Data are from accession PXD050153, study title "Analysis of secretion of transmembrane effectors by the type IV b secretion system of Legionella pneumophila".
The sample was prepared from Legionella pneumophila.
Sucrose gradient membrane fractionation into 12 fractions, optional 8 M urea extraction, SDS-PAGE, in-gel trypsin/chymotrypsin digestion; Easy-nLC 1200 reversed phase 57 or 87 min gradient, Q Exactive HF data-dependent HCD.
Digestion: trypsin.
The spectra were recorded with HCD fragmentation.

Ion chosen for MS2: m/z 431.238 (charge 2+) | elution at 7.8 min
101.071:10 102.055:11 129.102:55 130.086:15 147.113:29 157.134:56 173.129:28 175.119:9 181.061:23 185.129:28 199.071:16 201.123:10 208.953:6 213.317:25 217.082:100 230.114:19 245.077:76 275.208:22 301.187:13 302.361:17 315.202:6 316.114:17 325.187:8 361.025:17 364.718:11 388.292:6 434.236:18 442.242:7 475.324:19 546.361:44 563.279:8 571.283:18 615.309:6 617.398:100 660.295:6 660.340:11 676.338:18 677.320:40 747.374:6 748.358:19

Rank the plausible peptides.
1. DEAASIKK - very high, 99%

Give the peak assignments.
617.40 = y6, 217.08 = a2, 245.08 = b2, 129.10 = y1-18, 546.36 = y5, 147.11 = y1, 173.13 = internal SI-28, 275.21 = y2, 230.11 = internal AAS, 475.32 = y4, 316.11 = b3, 130.09 = y1-17, 102.06 = Imm-E, 364.72 = y7-18(2+), 201.12 = internal SI, 388.29 = y3

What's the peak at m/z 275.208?
The peak at m/z 275.208 is y2: the last 2 residues (KK), charge 1+.